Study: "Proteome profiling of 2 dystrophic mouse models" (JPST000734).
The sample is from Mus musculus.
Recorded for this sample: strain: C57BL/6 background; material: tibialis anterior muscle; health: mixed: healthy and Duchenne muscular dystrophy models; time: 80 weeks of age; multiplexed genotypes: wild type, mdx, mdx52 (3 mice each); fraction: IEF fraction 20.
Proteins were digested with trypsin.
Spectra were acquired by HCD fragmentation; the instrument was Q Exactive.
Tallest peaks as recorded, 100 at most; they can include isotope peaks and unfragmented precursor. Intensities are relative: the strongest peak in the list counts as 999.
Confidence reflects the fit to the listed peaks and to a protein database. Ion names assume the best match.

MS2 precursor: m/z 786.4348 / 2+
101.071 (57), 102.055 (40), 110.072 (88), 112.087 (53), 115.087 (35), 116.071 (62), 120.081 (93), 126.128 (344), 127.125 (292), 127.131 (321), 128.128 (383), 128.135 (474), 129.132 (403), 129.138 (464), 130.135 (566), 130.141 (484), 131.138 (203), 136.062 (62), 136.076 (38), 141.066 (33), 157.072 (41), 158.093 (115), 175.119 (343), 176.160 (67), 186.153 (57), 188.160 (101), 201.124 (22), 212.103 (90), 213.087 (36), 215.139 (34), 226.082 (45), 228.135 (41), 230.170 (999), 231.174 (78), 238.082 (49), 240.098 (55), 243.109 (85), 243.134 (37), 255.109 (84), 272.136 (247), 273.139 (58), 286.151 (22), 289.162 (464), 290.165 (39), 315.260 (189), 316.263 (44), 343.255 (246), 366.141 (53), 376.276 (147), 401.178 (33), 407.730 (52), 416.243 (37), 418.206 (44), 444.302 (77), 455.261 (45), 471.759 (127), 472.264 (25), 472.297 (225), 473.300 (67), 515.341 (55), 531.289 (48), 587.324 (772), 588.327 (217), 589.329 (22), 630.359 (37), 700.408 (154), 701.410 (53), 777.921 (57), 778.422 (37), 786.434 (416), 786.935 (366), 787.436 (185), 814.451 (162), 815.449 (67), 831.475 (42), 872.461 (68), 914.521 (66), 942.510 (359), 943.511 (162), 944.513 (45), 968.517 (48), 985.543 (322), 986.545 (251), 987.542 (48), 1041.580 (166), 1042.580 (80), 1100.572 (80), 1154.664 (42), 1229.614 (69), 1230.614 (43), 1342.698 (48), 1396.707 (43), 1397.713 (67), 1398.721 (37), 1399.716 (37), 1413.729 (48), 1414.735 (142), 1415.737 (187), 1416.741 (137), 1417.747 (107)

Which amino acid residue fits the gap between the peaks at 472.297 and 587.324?
Difference 115.027, in line with aspartate (D) (residue mass 115.027).

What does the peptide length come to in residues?
Residues: 11.

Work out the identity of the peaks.
tag ion 230.170, b3 587.324, tag reporter 130.135, tag reporter 130.141, tag reporter 128.135, y2 289.162, tag reporter 129.138, parent 2+ 786.434, tag reporter 129.132, tag reporter 128.128, parent 2+ iso1 786.935, b6 942.510, tag reporter 126.128, y1 175.119, y8 985.543, tag reporter 127.131, tag reporter 127.125, y8 iso1 986.545, y2-NH3 272.136, b1 343.255, b2 472.297, b3 iso1 588.327, tag reporter 131.138, a1 315.260, parent 2+ iso2 787.436, b7 1041.580, b5 814.451, b6 iso1 943.511, b4 700.408, y1-NH3 158.093, internal NQ 243.109, y9 1100.572, b7 iso1 1042.580, tag ion iso1 231.174, a2 444.302, y10 1229.614, y7 872.461, b2 iso1 473.300, b5 iso1 815.449, a6 914.521, y2-NH3 iso1 273.139, imm. Q 101.071, parent-NH3 2+ 777.921, imm. R-NH3 112.087, b4 iso1 701.410, y4 531.289, y8 iso2 987.542, y8-NH3 968.517, internal LNQV 455.261, b6 iso2 944.513, a1 iso1 316.263, y3 418.206, y10 iso1 1230.614, b8 1154.664, internal LN 228.135, imm. E 102.055, y2 iso1 290.165, parent-NH3 2+ iso1 778.422, y5 630.359, internal IE 243.134, internal IE-CO 215.139, y3-NH3 401.178, b3 iso2 589.329

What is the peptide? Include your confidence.
[TMT6plex]-LEDLNQVIENR (high)

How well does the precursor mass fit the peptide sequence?
The theoretical m/z is 786.4332, which gives an error of +2.1 ppm.

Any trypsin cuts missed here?
Zero missed sites.

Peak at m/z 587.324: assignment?
m/z 587.324 represents b3, namely the first 3 residues (LED), charge 1+.

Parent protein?
Sarcalumenin (Srl, Q7TQ48), residues 314 to 324.